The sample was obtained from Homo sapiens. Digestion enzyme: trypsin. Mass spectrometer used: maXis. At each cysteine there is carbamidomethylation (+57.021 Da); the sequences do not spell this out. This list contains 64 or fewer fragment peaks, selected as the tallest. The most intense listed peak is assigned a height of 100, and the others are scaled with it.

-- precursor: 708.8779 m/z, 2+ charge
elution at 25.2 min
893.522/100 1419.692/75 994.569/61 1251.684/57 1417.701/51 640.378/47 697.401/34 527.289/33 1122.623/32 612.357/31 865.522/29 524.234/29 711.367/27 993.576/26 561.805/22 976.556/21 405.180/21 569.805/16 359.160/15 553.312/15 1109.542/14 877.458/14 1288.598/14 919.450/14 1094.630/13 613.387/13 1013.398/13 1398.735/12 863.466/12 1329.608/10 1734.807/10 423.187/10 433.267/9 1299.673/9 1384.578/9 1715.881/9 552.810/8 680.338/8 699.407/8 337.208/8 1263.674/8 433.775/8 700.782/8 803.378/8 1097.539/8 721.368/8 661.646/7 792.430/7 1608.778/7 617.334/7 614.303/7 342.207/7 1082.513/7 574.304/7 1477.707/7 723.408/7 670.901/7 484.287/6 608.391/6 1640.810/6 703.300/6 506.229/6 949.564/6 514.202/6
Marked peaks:
- 423.187: y3
- 524.234: y4
- 527.289: b4
- 640.378: b5
- 697.401: b6
- 893.522: b8
- 994.569: b9
- 1122.623: b10
- 1251.684: b11
- 405.180: y3-H2O
- 506.229: y4-H2O
- 976.556: b9-H2O
- 552.810: b10-H2O²⁺
- 553.312: b10-NH3²⁺
- 617.334: b11-H2O²⁺
- 865.522: a8
- 1094.630: a10
Best candidate: LREQLGPVTQEF
Confidence in the match: 0.99
Modifications: none
Molecular formula: C63H101N17O20
Calculated monoisotopic mass: 1415.7409 Da
Mass error: +0.3 ppm
Backbone bonds with an ion: 7 of 11
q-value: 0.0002
Peptide ends: one end was not made by the enzyme
Residues the ladder does not order: L1-Q4, P7-V8